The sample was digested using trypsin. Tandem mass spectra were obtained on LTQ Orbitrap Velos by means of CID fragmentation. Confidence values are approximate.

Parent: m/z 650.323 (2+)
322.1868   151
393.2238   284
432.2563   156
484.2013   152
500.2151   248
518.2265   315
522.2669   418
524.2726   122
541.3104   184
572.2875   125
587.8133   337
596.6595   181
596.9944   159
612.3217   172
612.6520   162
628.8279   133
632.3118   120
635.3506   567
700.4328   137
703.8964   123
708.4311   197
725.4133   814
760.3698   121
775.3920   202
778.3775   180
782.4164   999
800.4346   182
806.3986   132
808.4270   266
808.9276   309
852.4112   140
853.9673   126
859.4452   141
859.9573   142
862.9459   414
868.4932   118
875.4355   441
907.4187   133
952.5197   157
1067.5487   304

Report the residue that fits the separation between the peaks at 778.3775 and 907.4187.
They sit 129.0412 apart, and that matches glutamate (E) (residue mass 129.0426).

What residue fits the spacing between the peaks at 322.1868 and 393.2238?
Gap: 71.0370 | Match: alanine (A) | Residue mass: 71.0371

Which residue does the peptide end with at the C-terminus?
R, that is, arginine.

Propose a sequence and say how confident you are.
MTDGLFLEAFR [99%]

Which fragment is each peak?
ion	m/z
y(2)	322.1868
y(3)	393.2238
y(4)	522.2669
y(5)	635.3506
y(6)	782.4164
y(8)	952.5197
y(9)	1067.5487
b(5)	518.2265
b(7)	778.3775
b(8)	907.4187
b(5)-H2O	500.2151
b(7)-H2O	760.3698

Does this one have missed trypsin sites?
It has none.